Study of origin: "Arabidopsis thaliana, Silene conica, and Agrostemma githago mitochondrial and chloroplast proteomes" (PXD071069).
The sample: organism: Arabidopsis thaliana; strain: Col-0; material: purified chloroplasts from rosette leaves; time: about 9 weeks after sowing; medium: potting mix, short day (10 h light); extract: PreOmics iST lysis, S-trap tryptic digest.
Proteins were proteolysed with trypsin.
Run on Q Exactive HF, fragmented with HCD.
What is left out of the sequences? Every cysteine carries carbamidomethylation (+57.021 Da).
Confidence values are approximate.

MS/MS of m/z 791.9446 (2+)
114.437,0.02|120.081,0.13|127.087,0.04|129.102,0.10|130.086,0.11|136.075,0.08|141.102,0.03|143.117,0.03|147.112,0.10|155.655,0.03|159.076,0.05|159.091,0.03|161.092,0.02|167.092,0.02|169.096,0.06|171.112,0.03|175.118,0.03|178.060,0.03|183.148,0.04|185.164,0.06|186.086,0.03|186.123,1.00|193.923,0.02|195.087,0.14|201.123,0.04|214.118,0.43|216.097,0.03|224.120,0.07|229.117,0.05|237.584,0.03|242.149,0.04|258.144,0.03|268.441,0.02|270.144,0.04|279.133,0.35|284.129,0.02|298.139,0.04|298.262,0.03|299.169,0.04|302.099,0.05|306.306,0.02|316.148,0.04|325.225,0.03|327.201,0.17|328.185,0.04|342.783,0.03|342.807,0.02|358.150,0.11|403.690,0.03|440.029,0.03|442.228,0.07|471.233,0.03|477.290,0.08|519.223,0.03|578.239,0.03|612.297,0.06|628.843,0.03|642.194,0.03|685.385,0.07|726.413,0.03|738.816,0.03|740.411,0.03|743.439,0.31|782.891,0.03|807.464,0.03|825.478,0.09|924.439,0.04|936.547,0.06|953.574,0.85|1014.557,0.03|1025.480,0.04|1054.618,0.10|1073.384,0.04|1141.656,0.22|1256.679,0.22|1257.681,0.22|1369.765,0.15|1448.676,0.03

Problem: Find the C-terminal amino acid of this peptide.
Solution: Lysine, i.e. K.

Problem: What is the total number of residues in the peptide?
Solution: It has 14 residues.

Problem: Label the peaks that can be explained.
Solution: [(147.112, "y1+"), (743.439, "y6+"), (953.574, "y8+"), (477.290, "y8++"), (1054.618, "y9+"), (1141.656, "y10+"), (1256.679, "y11+"), (628.843, "y11++"), (1369.765, "y12+"), (685.385, "y12++"), (214.118, "b2+"), (327.201, "b3+"), (442.228, "b4+"), (129.102, "y1-H2O+"), (130.086, "y1-NH3+"), (258.144, "y2-H2O+"), (726.413, "y6-NH3+"), (936.547, "y8-NH3+"), (612.297, "b6-H2O+"), (186.123, "a2+"), (201.123, "int(LD-CO)"), (229.117, "int(LD)"), (298.139, "int(LDS-H2O)"), (316.148, "int(LDS)"), (328.185, "int(VLD)"), (1257.681, "y11+ 13C")]

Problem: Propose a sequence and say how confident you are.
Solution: NVLDSTPLPTRLEK
Certainty: 99%
Not ruled out: -

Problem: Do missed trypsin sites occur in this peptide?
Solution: Total missed: 1 (after R11).

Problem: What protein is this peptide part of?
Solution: Protein SUPPRESSOR OF QUENCHING 1, chloroplastic (SOQ1, Q8VZ10, Arabidopsis thaliana), residues 542 to 555; the same sequence is also encoded elsewhere (other genes: 4).

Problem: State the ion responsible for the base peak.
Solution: m/z 186.123, ion a2+, the first 2 residues (NV), charge 1+, minus CO.

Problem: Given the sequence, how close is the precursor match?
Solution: Theoretical m/z = 791.9436, thus error = +1.3 ppm.